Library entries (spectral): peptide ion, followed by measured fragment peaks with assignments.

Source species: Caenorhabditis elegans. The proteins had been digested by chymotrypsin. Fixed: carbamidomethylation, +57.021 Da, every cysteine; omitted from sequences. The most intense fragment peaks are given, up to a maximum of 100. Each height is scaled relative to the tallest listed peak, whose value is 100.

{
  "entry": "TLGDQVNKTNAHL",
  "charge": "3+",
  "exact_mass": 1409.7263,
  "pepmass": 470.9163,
  "peak_mz": [127.050,129.103,142.123,145.061,156.077,169.134,171.113,173.056,181.109,183.113,187.145,190.083,200.140,209.093,209.104,215.140,216.098,223.156,226.083,226.119,228.135,243.146,244.094,251.151,269.162,273.120,283.105,286.141,301.115,303.167,323.147,337.152,340.199,354.178,369.178,372.189,396.199,400.184,414.200,424.195,454.242,524.294,529.274,537.279,555.290,589.801,621.312,628.343,638.338,641.359,665.374,666.334,673.357,683.385,684.342,737.407,739.376,743.370,756.401,762.391,765.401,779.417,780.404,797.428,829.455,831.415,847.454,857.412,875.451,896.497,900.455,910.440,911.426,928.450,989.522,1006.545,1020.490,1024.556,1037.516,1065.509,1083.522,1103.574,1139.589,1179.583,1196.605,1309.689],
  "h": [2,4,4,1,2,3,1,6,1,2,100,4,2,1,2,8,1,2,1,3,1,3,5,4,20,2,2,1,19,2,2,2,4,1,2,2,2,3,2,3,5,1,6,2,12,2,2,2,4,1,1,5,1,7,2,2,2,1,1,1,2,2,4,17,2,1,2,1,2,7,1,1,3,8,1,4,3,2,6,3,3,2,3,4,12,2],
  "ann": ["","","","int(GD-CO)","","","int(LG)","int(GD)","int(AH-CO)","","a2","","int(QV-CO)","","int(AH)","b2","int(TN)","","","","int(QV)","int(NK)","int(DQ)","y2-H2O","y2","","","int(LGD)","int(GDQ)","","int(NAH)","","y3","","b4-H2O","","","int(GDQV)","int(LGDQ)","int(TNAH)","y4","","","y5-H2O","y5","y11-H2O++","","","","","y6-H2O","","","y6","","","","","","","","y7-H2O","y7-NH3","y7","","","","","","y8","","","","","","y9-H2O","","y9","","","","","y10","y11-NH3","y11","y12"]
}
Certainty: 0.99

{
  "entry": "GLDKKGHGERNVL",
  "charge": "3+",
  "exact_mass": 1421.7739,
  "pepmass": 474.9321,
  "peak_mz": [129.066,129.102,130.050,132.102,133.061,136.076,143.118,147.076,156.077,157.133,166.053,166.087,171.113,173.129,175.119,182.081,186.124,195.088,195.113,198.124,199.072,209.093,216.098,222.160,226.083,226.119,229.119,237.091,240.134,242.150,242.187,244.093,244.130,257.198,260.197,283.656,286.141,323.184,365.200,390.199,425.736,429.247,431.239,439.732,448.741,450.209,451.279,465.787,489.251,501.316,528.290,556.287,560.821,566.306,574.297,578.269,603.840,629.435,630.357,642.409,651.296,668.324,687.380,701.396,706.329,707.423,722.370,733.365,736.411,768.377,820.410,824.440,835.357,845.354,846.424,881.460,907.485,930.498,978.562,991.547,1006.557,1009.557,1022.514,1075.613,1076.596,1093.588,1121.587,1137.651,1139.592,1161.656,1175.603,1192.621,1217.647,1234.671,1246.671,1252.678,1263.695,1309.698,1365.764,1405.771],
  "h": [3,88,3,9,10,6,100,5,5,3,9,4,18,6,4,4,4,6,3,3,3,7,3,3,3,17,5,4,8,4,3,7,11,4,7,4,4,3,3,4,4,5,3,3,5,4,5,3,4,7,5,3,4,14,5,4,3,3,7,3,6,3,62,3,3,3,5,5,4,5,3,36,3,5,7,81,3,3,6,4,4,44,7,5,3,15,10,30,7,3,6,15,4,9,3,62,13,4,4,3],
  "ann": ["","","","y1","","","a2","","","","","","b2","","","","int(KG)","int(GH)","","","","","","","","","int(LD)","","","","","","int(DK)","int(KK)","","","b3","int(KGH)","","","","int(DKKG)","","","","","int(KKGH)","","","y4","","","y10-NH3++","","","","","","y5","","","","y6","","","","","","b7","","","y7","","","","y8","","","","y9-H2O","","y9","","","","","","y10","","","b11-NH3","b11","","y11-H2O","","y11","","","y12",""]
}
Certainty: 0.99